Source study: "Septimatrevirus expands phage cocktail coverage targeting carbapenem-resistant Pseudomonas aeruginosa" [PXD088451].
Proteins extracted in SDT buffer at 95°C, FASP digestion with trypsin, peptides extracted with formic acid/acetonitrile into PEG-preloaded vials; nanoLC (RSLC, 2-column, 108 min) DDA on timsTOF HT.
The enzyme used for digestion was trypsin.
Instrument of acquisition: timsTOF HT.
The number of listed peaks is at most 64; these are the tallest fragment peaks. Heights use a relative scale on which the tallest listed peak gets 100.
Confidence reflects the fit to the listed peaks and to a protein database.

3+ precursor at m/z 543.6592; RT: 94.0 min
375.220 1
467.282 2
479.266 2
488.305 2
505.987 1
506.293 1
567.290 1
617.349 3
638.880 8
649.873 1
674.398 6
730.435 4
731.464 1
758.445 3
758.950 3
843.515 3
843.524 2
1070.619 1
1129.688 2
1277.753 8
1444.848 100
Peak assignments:
y_3 +IDK 375.220
y_4 +I 488.305
y_5 +E 617.349
y_6 +I 730.435
y_7 +L 843.515
y_9 +TK(cam) 1129.688
y_10^2 +F 638.880
y_11^2 +A 674.398
y_12 +P 1444.848
y_13^2 +A 758.445
y_13^2 M+1 758.950
Peptide call: LAPAFTK(cam)LIEIIDK - 75% / anything else - 25%